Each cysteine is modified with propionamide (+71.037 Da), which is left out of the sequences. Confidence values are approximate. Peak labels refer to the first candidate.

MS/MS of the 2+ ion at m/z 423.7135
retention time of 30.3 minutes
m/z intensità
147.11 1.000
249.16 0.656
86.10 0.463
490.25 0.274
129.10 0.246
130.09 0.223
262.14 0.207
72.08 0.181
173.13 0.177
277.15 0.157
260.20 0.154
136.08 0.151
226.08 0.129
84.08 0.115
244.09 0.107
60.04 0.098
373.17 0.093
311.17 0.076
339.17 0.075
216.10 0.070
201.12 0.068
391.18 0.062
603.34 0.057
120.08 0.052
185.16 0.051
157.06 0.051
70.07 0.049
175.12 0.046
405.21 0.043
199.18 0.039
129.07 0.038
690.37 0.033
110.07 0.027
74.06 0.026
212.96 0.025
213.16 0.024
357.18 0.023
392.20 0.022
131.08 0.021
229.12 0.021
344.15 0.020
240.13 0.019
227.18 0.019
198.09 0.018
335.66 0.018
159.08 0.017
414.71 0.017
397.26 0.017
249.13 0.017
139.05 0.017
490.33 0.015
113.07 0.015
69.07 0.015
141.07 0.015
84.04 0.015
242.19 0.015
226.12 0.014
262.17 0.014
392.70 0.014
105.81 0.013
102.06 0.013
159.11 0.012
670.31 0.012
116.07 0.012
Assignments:
y1	147.11
L/I immonium	86.10
y4	490.25
y1-H2O	129.10
y1-NH3	130.09
y2	262.14
V immonium	72.08
int. SI-CO	173.13
b3-H2O	226.08
K-NH3 immonium	84.08
b3	244.09
S immonium	60.04
y3-H2O	373.17
b4-H2O	339.17
a3	216.10
int. SI	201.12
y3	391.18
y5	603.34
int. IV-CO	185.16
b2	157.06
a2	129.07
y6	690.37
int. IV	213.16
b4	357.18
int. AS-CO	131.08
int. VE	229.12
int. VED	344.15
int. AS	159.08
parent-H2O++	414.71
b2-H2O	139.05
int. AS-H2O	141.07
E-H2O immonium	84.04
E immonium	102.06
Plausible peptides: {"(+27.99)-GASIVEDK": "85%"}
Error: -0.7 ppm; Backbone bonds with an ion: 6 of 7; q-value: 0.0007; From protein: Glutamate dehydrogenase 1, mitochondrial (GLUD1, P00366); Precursor neutral mass: 845.412 Da; Residues whose order the peaks leave open: G1-A2

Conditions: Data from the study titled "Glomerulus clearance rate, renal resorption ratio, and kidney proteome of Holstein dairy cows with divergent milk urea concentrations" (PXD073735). The sample comes from Bos taurus. Sample conditions: strain: German Holstein; material: kidney cortex and medulla; medium: total mixed ration, 15% crude protein. Proteins were subjected to digestion with trypsin. The instrument used was Q Exactive HF.